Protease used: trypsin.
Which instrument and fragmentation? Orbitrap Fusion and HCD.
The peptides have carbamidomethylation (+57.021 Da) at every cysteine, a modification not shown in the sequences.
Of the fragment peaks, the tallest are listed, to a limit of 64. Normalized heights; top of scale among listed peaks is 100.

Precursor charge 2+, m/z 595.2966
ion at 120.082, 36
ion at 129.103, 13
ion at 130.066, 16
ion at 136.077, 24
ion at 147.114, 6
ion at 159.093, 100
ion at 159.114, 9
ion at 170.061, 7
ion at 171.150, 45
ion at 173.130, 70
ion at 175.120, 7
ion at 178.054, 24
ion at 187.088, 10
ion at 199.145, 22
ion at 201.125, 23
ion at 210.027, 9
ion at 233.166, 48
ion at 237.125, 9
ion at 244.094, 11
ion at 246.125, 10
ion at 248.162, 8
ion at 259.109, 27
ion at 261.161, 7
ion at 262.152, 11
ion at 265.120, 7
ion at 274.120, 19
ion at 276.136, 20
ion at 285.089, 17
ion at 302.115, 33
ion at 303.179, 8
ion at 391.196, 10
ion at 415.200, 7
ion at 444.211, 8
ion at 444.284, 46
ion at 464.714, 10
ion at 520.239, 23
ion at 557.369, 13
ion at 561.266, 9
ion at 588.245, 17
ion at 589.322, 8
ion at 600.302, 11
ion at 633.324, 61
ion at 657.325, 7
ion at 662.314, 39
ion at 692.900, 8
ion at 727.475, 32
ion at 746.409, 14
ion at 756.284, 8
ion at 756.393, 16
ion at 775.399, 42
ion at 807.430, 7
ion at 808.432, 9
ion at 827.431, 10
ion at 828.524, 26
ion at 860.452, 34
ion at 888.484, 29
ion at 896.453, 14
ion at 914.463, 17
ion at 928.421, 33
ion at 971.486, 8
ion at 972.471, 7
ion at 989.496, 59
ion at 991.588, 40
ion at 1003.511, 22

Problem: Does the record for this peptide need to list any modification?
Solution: No modification to report.

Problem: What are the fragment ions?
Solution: y1 +R (175.120); y2 +Q (303.179); y4 +EE (561.266); y5 +T (662.314); y6 +L (775.399); y7 +I (888.484); y8 +D (1003.511); b2 +WD (302.115); b3 +I (415.200); a2 (274.120); immonium W (159.093)

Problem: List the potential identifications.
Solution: WDILTEEQR - 99%

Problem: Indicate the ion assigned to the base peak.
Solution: m/z 159.093 is immonium W: the immonium ion of tryptophan.

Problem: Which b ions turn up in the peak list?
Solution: b2 and b3.

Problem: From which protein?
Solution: C-type diheme-containing protein (KsCSTR_49500, Q1PVE1, Kuenenia stuttgartiensis), residues 115 to 123.